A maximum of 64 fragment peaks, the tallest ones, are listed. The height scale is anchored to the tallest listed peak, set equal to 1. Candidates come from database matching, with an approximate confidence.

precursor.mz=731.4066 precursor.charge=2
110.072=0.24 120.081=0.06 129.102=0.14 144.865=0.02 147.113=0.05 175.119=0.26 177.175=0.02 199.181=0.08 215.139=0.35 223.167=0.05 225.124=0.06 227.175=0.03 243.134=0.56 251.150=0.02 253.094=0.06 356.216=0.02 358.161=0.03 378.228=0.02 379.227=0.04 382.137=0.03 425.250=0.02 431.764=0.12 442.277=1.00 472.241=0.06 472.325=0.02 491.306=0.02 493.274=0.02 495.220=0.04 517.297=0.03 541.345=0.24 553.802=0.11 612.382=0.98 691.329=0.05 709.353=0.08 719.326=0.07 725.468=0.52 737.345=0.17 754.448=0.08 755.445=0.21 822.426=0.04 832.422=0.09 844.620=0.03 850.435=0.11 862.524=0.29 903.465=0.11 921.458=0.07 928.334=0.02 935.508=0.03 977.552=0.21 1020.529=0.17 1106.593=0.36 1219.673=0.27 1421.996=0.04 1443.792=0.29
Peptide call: ELIEDHLAVPAVR, firm
Modifications: none
Elemental formula: C65H108N18O20
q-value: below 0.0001
Source protein: Proline--tRNA ligase (proS, A0A060HMU1)
Protein's organism: Nitrososphaera viennensis
Measured neutral mass: 1460.799 Da
Stretches of unproven order: E1-L2, P10-V12
Interpreted peaks: 110.072 [Imm-H] | 175.119 [y1+] | 199.181 [int(LI-CO)] | 215.139 [a2+] | 225.124 [b2-H2O+] | 227.175 [int(LI)] | 243.134 [b2+] | 251.150 [int(HL)] | 253.094 [int(DH)] | 356.216 [b3+] | 358.161 [int(IED)] | 382.137 [int(EDH)] | 425.250 [y4-NH3+] | 431.764 [y8++] | 442.277 [y4+] | 495.220 [int(IEDH)] | 541.345 [y5+] | 553.802 [y10++] | 612.382 [y6+] | 709.353 [a6+] | 719.326 [b6-H2O+] | 725.468 [y7+] | 737.345 [b6+] | 832.422 [b7-H2O+] | 850.435 [b7+] | 862.524 [y8+] | 903.465 [b8-H2O+] | 921.458 [b8+] | 977.552 [y9+] | 1020.529 [b9+] | 1106.593 [y10+] | 1219.673 [y11+]

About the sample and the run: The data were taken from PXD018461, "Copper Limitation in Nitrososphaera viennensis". Sample organism: Nitrososphaera viennensis EN76. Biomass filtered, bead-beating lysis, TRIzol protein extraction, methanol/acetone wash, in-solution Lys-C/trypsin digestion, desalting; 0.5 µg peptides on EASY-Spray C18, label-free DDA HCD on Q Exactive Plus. Protease for the digest: trypsin. Mass spectrometer: Q Exactive Plus. Fragment peaks have been charge-reduced to 1+ wherever their charge could be determined.